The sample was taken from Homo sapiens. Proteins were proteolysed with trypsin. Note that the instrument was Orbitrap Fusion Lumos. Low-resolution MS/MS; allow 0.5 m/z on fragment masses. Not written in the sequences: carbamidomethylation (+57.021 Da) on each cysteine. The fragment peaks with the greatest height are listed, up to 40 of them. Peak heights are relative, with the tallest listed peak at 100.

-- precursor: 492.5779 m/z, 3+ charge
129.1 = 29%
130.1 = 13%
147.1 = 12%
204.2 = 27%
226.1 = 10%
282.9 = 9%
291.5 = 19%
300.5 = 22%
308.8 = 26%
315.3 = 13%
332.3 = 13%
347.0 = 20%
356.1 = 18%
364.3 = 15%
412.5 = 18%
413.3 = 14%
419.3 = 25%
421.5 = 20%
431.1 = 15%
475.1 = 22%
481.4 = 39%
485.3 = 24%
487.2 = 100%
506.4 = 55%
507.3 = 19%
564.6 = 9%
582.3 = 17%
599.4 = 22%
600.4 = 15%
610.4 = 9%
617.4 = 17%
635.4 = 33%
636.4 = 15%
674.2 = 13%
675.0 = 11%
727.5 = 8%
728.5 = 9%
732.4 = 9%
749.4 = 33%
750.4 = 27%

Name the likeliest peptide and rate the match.
RKAENQNESSQGK [99%]

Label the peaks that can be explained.
y5 506.4 | y7 749.4 | y6 635.4 | a1 or y1-H2O 129.1 | y2 204.2 | y4 419.3 | b4 485.3 | b5++ 300.5 | b5 599.4 | b7++ 421.5 | y5 13C 507.3 | y6-H2O 617.4 | b5-NH3 582.3 | y6 13C 636.4 | b6++ 364.3 | y3-NH3 315.3 | y3 332.3 | y1 147.1 | y7-NH3 732.4 | b6 727.5

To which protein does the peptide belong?
Serine/threonine-protein kinase tousled-like 1 (TLK1, Q9UKI8), residues 125 to 137.

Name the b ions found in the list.
b4, b5, b6 and b7.

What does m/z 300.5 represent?
m/z 300.5 is identified as b5++, representing the first 5 residues (RKAEN), charge 2+.